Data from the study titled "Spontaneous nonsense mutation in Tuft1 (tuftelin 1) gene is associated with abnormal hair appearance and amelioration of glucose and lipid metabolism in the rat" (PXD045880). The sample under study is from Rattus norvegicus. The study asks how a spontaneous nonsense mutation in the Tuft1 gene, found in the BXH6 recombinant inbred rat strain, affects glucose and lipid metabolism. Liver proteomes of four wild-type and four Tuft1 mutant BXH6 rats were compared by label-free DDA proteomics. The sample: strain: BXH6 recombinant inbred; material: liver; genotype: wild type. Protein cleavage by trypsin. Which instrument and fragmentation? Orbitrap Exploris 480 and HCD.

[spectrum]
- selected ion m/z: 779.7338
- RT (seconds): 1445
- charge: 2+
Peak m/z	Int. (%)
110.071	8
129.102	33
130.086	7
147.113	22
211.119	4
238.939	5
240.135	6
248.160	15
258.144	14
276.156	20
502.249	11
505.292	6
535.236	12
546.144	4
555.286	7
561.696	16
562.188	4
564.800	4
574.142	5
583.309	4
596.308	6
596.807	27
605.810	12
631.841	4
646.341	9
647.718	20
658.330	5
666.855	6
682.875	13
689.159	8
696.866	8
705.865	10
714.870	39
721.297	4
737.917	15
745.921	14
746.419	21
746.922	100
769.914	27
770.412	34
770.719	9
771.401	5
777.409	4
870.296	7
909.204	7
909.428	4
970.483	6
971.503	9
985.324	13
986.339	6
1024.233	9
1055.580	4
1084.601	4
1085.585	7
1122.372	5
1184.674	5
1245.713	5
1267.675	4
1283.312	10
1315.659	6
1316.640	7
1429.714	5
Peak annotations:
110.071,Imm-H
129.102,y1-H2O
130.086,y1-NH3
147.113,y1
258.144,y2-H2O
276.156,y2
535.236,y5
546.144,a5
561.696,y10²⁺
574.142,b5
647.718,y12²⁺
689.159,b6
721.297,y7
770.719,parent-H2O²⁺
870.296,y8
909.204,b8
985.324,y9
1024.233,b9
1122.372,y10
1283.312,b12
Peptide: C[+45.9877]DGDHDC[+45.9877]ADGSDEK 0.99
Chemical formula: C55H83N17O28S4
Monoisotopic mass: 1557.4476 Da
Matched intensity: 32%
Backbone bonds with an ion: 9 of 13
Organism: Rattus norvegicus
Neutral mass: 1557.453 Da